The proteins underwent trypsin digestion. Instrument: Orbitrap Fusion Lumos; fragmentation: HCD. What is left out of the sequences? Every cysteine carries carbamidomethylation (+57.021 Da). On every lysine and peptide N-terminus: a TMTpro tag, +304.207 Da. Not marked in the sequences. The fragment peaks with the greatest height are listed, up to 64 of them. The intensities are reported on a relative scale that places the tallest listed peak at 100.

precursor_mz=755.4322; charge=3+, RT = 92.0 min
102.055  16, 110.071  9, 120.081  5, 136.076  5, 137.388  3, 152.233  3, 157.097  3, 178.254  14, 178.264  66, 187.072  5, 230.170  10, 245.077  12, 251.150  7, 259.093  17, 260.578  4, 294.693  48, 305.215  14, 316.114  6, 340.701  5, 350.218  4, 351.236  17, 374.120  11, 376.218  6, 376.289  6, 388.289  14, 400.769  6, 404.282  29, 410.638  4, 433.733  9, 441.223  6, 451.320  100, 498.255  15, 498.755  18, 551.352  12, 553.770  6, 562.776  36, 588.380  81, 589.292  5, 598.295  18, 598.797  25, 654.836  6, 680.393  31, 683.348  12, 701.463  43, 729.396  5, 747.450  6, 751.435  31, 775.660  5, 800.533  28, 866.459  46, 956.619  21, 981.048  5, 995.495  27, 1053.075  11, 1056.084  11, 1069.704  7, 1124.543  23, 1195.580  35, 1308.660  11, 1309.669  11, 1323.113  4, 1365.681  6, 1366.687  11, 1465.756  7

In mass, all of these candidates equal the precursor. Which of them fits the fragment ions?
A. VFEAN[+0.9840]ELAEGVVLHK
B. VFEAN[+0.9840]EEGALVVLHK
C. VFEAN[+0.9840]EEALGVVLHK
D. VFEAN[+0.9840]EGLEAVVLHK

C (VFEAN[+0.9840]EEALGVVLHK). Matched b and y fragment ions: 16 for A, 15 for B, 19 for C and 14 for D.

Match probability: 0.99
Peak labels: 102.055: immonium E | 110.071: immonium H | 120.081: immonium F | 157.097: GV internal | 187.072: AN[+0.9840] internal | 245.077: N[+0.9840]E internal | 251.150: LH internal | 259.093: EE internal | 294.693: y2++ | 305.215: cleaved tag | 316.114: EAN[+0.9840] internal | 350.218: VLH internal | 351.236: y3++ | 374.120: N[+0.9840]EE internal | 376.289: a1 | 400.769: y4++ | 404.282: b1 | 451.320: y1 | 551.352: b2 | 588.380: y2 | 680.393: b3 | 701.463: y3 | 751.435: b4 | 800.533: y4 | 866.459: b5 | 956.619: y6 | 995.495: b6 | 1069.704: y7 | 1124.543: b7 | 1195.580: b8 | 1308.660: b9 | 1309.669: b9 isotope | 1365.681: b10